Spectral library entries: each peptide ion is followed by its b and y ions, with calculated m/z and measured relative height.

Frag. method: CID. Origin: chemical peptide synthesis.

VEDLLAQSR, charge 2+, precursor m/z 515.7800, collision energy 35
productMz = 931.484 height = 4 ann = y8;
productMz = 856.441 height = 4 ann = b8;
productMz = 802.442 height = 83 ann = y7;
productMz = 769.409 height = 17 ann = b7;
productMz = 687.415 height = 13 ann = y6;
productMz = 641.350 height = 22 ann = b6;
productMz = 574.331 height = 52 ann = y5;
productMz = 570.313 height = 58 ann = b5;
productMz = 466.246 height = 3 ann = y8++;
productMz = 461.247 height = 100 ann = y4;
productMz = 457.229 height = 29 ann = b4;
productMz = 401.725 height = 1 ann = y7++;
productMz = 390.210 height = 34 ann = y3;
productMz = 344.211 height = 17 ann = y6++;
productMz = 344.145 height = 17 ann = b3;
productMz = 262.151 height = 19 ann = y2;
productMz = 231.127 height = 1 ann = y4++;
productMz = 229.118 height = 25 ann = b2;
productMz = 175.119 height = 2 ann = y1

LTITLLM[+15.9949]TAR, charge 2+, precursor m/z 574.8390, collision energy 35
productMz = 1035.587 height = 2 ann = y9;
productMz = 974.559 height = 8 ann = b9;
productMz = 934.539 height = 32 ann = y8;
productMz = 903.522 height = 8 ann = b8;
productMz = 821.455 height = 59 ann = y7;
productMz = 802.474 height = 10 ann = b7;
productMz = 720.407 height = 36 ann = y6;
productMz = 655.439 height = 15 ann = b6;
productMz = 607.323 height = 100 ann = y5;
productMz = 542.355 height = 36 ann = b5;
productMz = 518.297 height = 7 ann = y9++;
productMz = 494.239 height = 48 ann = y4;
productMz = 467.773 height = 64 ann = y8++;
productMz = 429.271 height = 17 ann = b4;
productMz = 411.231 height = 17 ann = y7++;
productMz = 360.707 height = 4 ann = y6++;
productMz = 347.204 height = 23 ann = y3;
productMz = 328.223 height = 5 ann = b3;
productMz = 304.165 height = 1 ann = y5++;
productMz = 246.156 height = 10 ann = y2;
productMz = 215.139 height = 16 ann = b2;
productMz = 175.119 height = 7 ann = y1

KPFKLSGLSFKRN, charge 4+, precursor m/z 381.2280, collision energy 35
productMz = 1021.579 height = 1 ann = y9;
productMz = 908.495 height = 1 ann = y8;
productMz = 821.463 height = 1 ann = y7;
productMz = 764.441 height = 1 ann = y6;
productMz = 651.357 height = 1 ann = y5;
productMz = 648.875 height = 2 ann = y11++;
productMz = 617.371 height = 1 ann = b11++;
productMz = 614.402 height = 1 ann = b5;
productMz = 575.341 height = 4 ann = y10++;
productMz = 564.325 height = 1 ann = y4;
productMz = 553.324 height = 1 ann = b10++;
productMz = 511.293 height = 4 ann = y9++;
productMz = 501.318 height = 2 ann = b4;
productMz = 479.790 height = 1 ann = b9++;
productMz = 465.270 height = 100 ann = y12+++;
productMz = 454.751 height = 14 ann = y8++;
productMz = 436.274 height = 1 ann = b8++;
productMz = 432.919 height = 2 ann = y11+++;
productMz = 417.257 height = 1 ann = y3;
productMz = 411.917 height = 1 ann = b11+++;
productMz = 411.235 height = 2 ann = y7++;
productMz = 383.896 height = 1 ann = y10+++;
productMz = 373.223 height = 51 ann = b3;
productMz = 351.221 height = 1 ann = b6++;
productMz = 341.198 height = 5 ann = y9+++;
productMz = 326.182 height = 1 ann = y5++;
productMz = 320.196 height = 1 ann = b9+++;
productMz = 307.705 height = 1 ann = b5++;
productMz = 303.503 height = 1 ann = y8+++;
productMz = 291.185 height = 1 ann = b8+++;
productMz = 289.162 height = 1 ann = y2;
productMz = 282.666 height = 1 ann = y4++;
productMz = 251.163 height = 1 ann = b4++;
productMz = 234.483 height = 1 ann = b6+++;
productMz = 226.155 height = 1 ann = b2;
productMz = 209.132 height = 1 ann = y3++;
productMz = 188.780 height = 1 ann = y4+++;
productMz = 187.115 height = 1 ann = b3++;
productMz = 145.085 height = 1 ann = y2++;
productMz = 139.757 height = 1 ann = y3+++;
productMz = 133.061 height = 1 ann = y1

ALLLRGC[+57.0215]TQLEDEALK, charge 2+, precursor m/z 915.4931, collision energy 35
productMz = 1683.873 height = 37 ann = b15;
productMz = 1645.858 height = 1 ann = y14;
productMz = 1570.789 height = 51 ann = b14;
productMz = 1532.774 height = 1 ann = y13;
productMz = 1499.752 height = 40 ann = b13;
productMz = 1419.690 height = 3 ann = y12;
productMz = 1370.710 height = 100 ann = b12;
productMz = 1263.589 height = 25 ann = y11;
productMz = 1255.683 height = 72 ann = b11;
productMz = 1206.567 height = 7 ann = y10;
productMz = 1126.640 height = 44 ann = b10;
productMz = 1046.536 height = 9 ann = y9;
productMz = 1013.556 height = 53 ann = b9;
productMz = 945.489 height = 4 ann = y8;
productMz = 885.497 height = 69 ann = b8;
productMz = 842.440 height = 24 ann = b15++;
productMz = 823.433 height = 19 ann = y14++;
productMz = 817.430 height = 21 ann = y7;
productMz = 785.898 height = 27 ann = b14++;
productMz = 784.450 height = 50 ann = b7;
productMz = 766.891 height = 14 ann = y13++;
productMz = 750.380 height = 38 ann = b13++;
productMz = 710.348 height = 2 ann = y12++;
productMz = 704.346 height = 20 ann = y6;
productMz = 685.858 height = 56 ann = b12++;
productMz = 632.298 height = 8 ann = y11++;
productMz = 628.345 height = 13 ann = b11++;
productMz = 624.419 height = 12 ann = b6;
productMz = 575.304 height = 27 ann = y5;
productMz = 567.398 height = 28 ann = b5;
productMz = 563.824 height = 9 ann = b10++;
productMz = 507.282 height = 9 ann = b9++;
productMz = 473.248 height = 8 ann = y8++;
productMz = 460.277 height = 35 ann = y4;
productMz = 443.252 height = 7 ann = b8++;
productMz = 411.297 height = 4 ann = b4;
productMz = 331.234 height = 19 ann = y3;
productMz = 298.213 height = 5 ann = b3

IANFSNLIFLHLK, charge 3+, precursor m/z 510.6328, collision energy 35
productMz = 1270.694 height = 1 ann = b11;
productMz = 1133.635 height = 1 ann = b10;
productMz = 1084.651 height = 1 ann = y9;
productMz = 1020.551 height = 1 ann = b9;
productMz = 997.619 height = 1 ann = y8;
productMz = 883.576 height = 1 ann = y7;
productMz = 873.483 height = 1 ann = b8;
productMz = 770.492 height = 4 ann = y6;
productMz = 760.399 height = 4 ann = b7;
productMz = 708.904 height = 43 ann = y12++;
productMz = 692.393 height = 1 ann = b12++;
productMz = 673.385 height = 100 ann = y11++;
productMz = 657.408 height = 11 ann = y5;
productMz = 647.315 height = 2 ann = b6;
productMz = 635.851 height = 1 ann = b11++;
productMz = 616.364 height = 9 ann = y10++;
productMz = 542.829 height = 6 ann = y9++;
productMz = 533.272 height = 1 ann = b5;
productMz = 499.313 height = 1 ann = y8++;
productMz = 446.240 height = 1 ann = b4;
productMz = 442.292 height = 1 ann = y7++;
productMz = 397.256 height = 1 ann = y3;
productMz = 385.750 height = 2 ann = y6++;
productMz = 329.208 height = 1 ann = y5++;
productMz = 299.171 height = 1 ann = b3;
productMz = 260.197 height = 1 ann = y2;
productMz = 255.674 height = 1 ann = y4++;
productMz = 199.132 height = 1 ann = y3++;
productMz = 185.128 height = 5 ann = b2;
productMz = 147.113 height = 1 ann = y1